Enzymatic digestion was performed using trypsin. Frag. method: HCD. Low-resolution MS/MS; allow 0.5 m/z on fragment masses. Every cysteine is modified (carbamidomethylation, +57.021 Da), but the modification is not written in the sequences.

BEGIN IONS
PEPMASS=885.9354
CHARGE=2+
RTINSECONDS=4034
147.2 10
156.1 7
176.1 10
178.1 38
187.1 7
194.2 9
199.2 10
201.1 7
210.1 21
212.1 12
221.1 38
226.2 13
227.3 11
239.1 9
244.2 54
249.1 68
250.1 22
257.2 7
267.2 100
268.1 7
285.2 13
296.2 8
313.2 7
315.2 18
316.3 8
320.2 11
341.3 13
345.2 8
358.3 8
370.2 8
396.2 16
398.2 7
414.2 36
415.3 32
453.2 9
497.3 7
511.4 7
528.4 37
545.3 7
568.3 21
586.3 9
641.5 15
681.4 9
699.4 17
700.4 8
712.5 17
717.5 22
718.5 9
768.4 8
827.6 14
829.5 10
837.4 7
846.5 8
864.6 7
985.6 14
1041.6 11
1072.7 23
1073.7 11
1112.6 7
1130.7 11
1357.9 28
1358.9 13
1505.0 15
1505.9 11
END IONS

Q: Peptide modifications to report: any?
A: Negative.

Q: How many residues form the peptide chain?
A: Residue count: 17.

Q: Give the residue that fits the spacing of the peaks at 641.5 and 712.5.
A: The spacing comes out at 71.0. That corresponds to alanine (A), residue mass 71.0.

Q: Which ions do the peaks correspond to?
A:
y1 147.2
y2 244.2
y3 358.3
y5 528.4
y6 641.5
y7 712.5
y8 827.6
y10 985.6
y11 1072.7
y14 1357.9
b2 267.2
b3 414.2
b5 586.3
b6 699.4
b11 1130.7
y2-H2O 226.2
y3-NH3 341.3
y4-NH3 398.2
y5-NH3 511.4
b2-H2O 249.1
b3-H2O 396.2
b4-H2O 453.2
b5-H2O 568.3
b6-H2O 681.4
b7-H2O 768.4
b10-H2O 1041.6
b11-H2O 1112.6
a2 239.1
b6 isotope 700.4
y11 isotope 1073.7
y14 isotope 1358.9

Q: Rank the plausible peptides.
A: EHFGDLSSADAILGNPK, 99%

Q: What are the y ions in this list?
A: y1, y2, y3, y5, y6, y7, y8, y10, y11 and y14.

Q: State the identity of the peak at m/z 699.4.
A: m/z 699.4, ion b6, the first 6 residues (EHFGDL), charge 1+.

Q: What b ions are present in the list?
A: b2, b3, b5, b6 and b11.

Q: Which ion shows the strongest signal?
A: Peak m/z 267.2 -> b2: the first 2 residues (EH), charge 1+.